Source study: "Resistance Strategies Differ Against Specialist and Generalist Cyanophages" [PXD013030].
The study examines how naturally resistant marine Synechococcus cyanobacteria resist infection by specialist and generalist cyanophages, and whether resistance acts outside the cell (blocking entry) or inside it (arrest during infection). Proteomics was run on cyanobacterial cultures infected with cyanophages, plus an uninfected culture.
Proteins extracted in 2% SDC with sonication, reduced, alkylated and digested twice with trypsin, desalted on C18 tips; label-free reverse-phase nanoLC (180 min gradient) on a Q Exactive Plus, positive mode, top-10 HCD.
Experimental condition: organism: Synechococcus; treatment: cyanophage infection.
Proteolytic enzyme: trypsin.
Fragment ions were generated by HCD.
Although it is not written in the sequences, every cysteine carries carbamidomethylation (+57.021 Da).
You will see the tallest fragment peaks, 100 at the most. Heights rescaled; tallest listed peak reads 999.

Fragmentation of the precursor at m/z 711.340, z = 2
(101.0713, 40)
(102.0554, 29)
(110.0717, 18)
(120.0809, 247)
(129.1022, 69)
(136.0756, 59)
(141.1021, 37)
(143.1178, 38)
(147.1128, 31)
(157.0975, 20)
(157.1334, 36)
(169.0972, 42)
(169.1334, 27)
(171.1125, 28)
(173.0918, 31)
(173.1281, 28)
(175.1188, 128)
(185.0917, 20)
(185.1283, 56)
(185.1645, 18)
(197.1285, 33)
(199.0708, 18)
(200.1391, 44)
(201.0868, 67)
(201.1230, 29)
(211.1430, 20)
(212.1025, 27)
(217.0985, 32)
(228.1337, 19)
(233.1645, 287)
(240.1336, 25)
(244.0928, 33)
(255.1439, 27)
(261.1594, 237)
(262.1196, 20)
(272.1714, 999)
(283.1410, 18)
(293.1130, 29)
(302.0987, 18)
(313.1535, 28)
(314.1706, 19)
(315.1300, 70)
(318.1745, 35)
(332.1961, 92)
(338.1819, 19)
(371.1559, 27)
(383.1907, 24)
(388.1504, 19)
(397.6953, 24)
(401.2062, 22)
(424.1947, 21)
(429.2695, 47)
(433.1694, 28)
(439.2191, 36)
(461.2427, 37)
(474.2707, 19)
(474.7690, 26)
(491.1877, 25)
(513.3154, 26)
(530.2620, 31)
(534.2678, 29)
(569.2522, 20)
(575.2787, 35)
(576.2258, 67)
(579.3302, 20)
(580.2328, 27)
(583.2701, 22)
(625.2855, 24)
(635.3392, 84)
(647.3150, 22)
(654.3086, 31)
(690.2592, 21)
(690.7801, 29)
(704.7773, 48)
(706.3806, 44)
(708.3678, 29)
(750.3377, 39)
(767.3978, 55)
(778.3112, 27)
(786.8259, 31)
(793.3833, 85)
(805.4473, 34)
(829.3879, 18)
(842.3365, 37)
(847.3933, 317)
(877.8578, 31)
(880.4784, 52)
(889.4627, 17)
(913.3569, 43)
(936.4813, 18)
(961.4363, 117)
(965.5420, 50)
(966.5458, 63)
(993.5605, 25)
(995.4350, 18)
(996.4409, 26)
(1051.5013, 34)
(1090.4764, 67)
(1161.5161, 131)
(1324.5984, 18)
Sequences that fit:
* FLAENPSEFDPR, high, 99%
PTMs: none
Calculated mass: 1420.6623 Da
Backbone bonds with an ion: 8 of 11
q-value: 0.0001
Interpreted peaks: 102.0554 -> immonium E; 120.0809 -> immonium F; 157.0975 -> internal PS-CO; 157.1334 -> internal LA-CO; 173.0918 -> internal AE-CO; 175.1188 -> y1; 185.0917 -> internal PS; 185.1283 -> internal LA; 201.0868 -> internal AE; 212.1025 -> internal NP; 233.1645 -> a2; 244.0928 -> internal EN; 255.1439 -> y2-NH3; 261.1594 -> b2; 272.1714 -> y2; 314.1706 -> internal LAE; 315.1300 -> internal AEN; 332.1961 -> b3; 461.2427 -> b4; 534.2678 -> y4; 575.2787 -> b5; 576.2258 -> internal PSEFD; 750.3377 -> y6; 829.3879 -> y7-H2O; 847.3933 -> y7; 961.4363 -> y8; 1090.4764 -> y9; 1161.5161 -> y10